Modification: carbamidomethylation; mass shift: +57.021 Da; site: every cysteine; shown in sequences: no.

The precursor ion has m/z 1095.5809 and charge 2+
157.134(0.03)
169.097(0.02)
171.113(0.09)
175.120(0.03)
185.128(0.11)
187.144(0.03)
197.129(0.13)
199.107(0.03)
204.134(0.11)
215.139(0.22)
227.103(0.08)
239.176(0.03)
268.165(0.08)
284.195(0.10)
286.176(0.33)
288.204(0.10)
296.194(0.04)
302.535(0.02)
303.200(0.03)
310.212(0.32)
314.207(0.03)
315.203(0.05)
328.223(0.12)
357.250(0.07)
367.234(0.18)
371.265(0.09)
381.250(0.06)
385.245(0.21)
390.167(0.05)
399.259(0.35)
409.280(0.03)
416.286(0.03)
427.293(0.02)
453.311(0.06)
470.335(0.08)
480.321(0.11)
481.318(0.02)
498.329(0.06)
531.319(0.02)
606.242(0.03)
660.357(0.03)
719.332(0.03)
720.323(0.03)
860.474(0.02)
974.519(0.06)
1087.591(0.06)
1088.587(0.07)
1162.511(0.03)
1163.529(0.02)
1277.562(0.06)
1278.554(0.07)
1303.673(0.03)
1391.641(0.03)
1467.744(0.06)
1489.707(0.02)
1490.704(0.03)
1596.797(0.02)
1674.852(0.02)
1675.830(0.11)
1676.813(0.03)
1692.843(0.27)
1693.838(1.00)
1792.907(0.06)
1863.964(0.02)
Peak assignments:
| m/z | ion |
|---|---|
| 204.134 | y2 +GK |
| 303.200 | y3 +V |
| 416.286 | y4 +L |
| 531.319 | y5 +D |
| 660.357 | y6 +E |
| 860.474 | y8 +SI |
| 1087.591 | y10 +LN |
| 1303.673 | y12 +SE |
| 1692.843 | y15 +PEY |
| 215.139 | b2 +LT |
| 328.223 | b3 +L |
| 399.259 | b4 +A |
| 498.329 | b5 +V |
| 974.519 | b9 |
| 286.176 | y3-17 |
| 197.129 | b2-18 |
| 310.212 | b3-18 |
| 381.250 | b4-18 |
| 480.321 | b5-18 |
| 187.144 | a2 |
| 371.265 | a4 |
| 470.335 | a5 |
| 157.134 | int(LA-28) |
| 171.113 | int(AV) |
| 185.128 | int(LA) |
| 199.107 | int(PE-28) |
| 227.103 | int(PE) |
| 268.165 | int(AVP) |
| 284.195 | int(LAV) |
| 385.245 | int(TLAV) |
| 390.167 | int(PEY) |
| 606.242 | int(PEYSE) |
| 1088.587 | y10 M+1 |
Rank 1: LTLAVPEYSELNSIEDLVGK
Match confidence: firm, 99%
Molecular formula: C98H160N22O34
Precursor error: +0.2 ppm
Matched intensity: 59%
Bonds covered: 13 of 19
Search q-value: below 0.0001
Measured neutral mass: 2189.147 Da

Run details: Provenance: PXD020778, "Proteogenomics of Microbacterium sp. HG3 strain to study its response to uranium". The biological material was derived from Microbacterium sp. Recorded for this sample: strain: HG3. The digestion used trypsin. For these measurements the instrument was Q Exactive HF.